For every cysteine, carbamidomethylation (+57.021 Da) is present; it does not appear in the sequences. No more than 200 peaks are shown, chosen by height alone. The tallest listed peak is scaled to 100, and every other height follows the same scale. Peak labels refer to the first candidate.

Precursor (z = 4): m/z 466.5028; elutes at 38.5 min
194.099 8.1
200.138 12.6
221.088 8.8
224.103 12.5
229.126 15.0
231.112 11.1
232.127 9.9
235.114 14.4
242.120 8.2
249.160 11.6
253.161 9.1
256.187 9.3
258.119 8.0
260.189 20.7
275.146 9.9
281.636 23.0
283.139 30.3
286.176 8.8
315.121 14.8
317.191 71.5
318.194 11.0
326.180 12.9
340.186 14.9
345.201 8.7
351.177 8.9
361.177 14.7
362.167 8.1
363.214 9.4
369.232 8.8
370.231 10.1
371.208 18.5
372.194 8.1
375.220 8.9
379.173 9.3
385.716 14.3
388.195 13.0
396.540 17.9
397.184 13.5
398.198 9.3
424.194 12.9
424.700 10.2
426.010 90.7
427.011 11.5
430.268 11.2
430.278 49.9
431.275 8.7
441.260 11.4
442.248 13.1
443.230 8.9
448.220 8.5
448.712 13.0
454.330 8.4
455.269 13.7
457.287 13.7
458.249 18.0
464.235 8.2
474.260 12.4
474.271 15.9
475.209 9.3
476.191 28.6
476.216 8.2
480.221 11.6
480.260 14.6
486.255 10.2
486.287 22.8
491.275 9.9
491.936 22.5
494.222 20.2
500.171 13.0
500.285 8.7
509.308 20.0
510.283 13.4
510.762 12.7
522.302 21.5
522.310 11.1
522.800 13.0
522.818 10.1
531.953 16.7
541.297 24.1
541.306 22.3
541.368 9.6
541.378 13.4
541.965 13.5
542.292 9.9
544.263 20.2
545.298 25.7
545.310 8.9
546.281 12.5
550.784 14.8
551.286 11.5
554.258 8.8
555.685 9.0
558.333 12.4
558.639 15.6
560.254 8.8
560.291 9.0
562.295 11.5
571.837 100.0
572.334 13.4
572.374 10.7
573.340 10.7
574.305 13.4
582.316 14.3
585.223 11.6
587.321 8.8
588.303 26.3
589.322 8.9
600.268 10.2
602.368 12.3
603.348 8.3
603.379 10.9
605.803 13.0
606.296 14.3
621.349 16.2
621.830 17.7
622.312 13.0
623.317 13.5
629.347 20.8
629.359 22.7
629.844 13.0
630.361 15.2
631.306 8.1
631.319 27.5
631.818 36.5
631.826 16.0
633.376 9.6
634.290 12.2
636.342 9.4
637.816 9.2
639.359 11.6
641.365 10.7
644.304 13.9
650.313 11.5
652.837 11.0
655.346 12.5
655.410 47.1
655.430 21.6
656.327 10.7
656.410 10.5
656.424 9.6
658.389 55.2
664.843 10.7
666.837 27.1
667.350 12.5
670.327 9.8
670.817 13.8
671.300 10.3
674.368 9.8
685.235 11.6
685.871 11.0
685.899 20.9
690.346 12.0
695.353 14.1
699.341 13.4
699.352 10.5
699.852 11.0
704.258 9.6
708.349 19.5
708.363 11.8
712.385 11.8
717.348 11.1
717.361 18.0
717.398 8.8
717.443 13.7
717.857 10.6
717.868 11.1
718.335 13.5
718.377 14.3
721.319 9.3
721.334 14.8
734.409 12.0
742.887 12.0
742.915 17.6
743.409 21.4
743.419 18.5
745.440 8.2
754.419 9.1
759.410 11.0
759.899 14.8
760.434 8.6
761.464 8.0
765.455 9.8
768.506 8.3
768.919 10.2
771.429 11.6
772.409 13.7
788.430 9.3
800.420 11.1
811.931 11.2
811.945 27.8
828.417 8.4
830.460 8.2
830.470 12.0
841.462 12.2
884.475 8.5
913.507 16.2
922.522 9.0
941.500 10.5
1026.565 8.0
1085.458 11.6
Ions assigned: 224.103 is b3-H2O | 286.176 is internal-ATL | 317.191 is y3 | 318.194 is y3 iso1 | 351.177 is a4 | 379.173 is b4 | 430.278 is y4 | 475.209 is b5-H2O | 476.191 is b5-NH3 | 480.221 is internal-HNLD | 522.302 is y10 2+ | 522.800 is y10 2+ iso1 | 541.297 is y15 3+ | 571.837 is y11 2+ | 572.334 is y11 2+ iso1 | 602.368 is y6 | 606.296 is b6 | 622.312 is b12-H2O 2+ | 629.347 is y12 2+ | 629.844 is y12 2+ iso1 | 631.319 is b12 2+ | 631.818 is b12 2+ iso1 | 631.826 is b12 2+ iso1 | 666.837 is b13 2+ | 685.899 is y13 2+ | 708.349 is b14-H2O 2+ | 717.361 is b14 2+ | 717.398 is y7 | 717.857 is b14 2+ iso1 | 721.334 is b7 | 734.409 is y14-NH3 2+ | 742.915 is y14 2+ | 743.419 is y14 2+ iso1 | 800.420 is b16-H2O 2+ | 830.470 is y8 | 1026.565 is y10-NH3
Suggested sequence: SGPHNLDVGRLDATLAAR
Assignment confidence: 99%
PTMs: none
Chemical formula: C78H131N27O26
Precursor error: +3.3 ppm
Bond coverage: 12 of 17
Species: Candidatus Lokiarchaeum
Measured neutral mass: 1861.982 Da
Residues the ladder does not order: S1-P3, G9-R10, A16-R18

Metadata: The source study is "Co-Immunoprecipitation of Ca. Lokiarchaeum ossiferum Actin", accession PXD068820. Source species: Candidatus Lokiarchaeum ossiferum. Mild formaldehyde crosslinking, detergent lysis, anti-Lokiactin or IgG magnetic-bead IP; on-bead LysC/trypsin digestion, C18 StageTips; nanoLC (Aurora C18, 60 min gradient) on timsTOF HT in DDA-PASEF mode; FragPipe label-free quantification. Experimental condition: material: formaldehyde-crosslinked cell lysate; treatment: anti-Lokiactin antibody pull-down; extract: immunoprecipitation, on-bead digest. Digestion was done with trypsin. The spectra were recorded on timsTOF HT.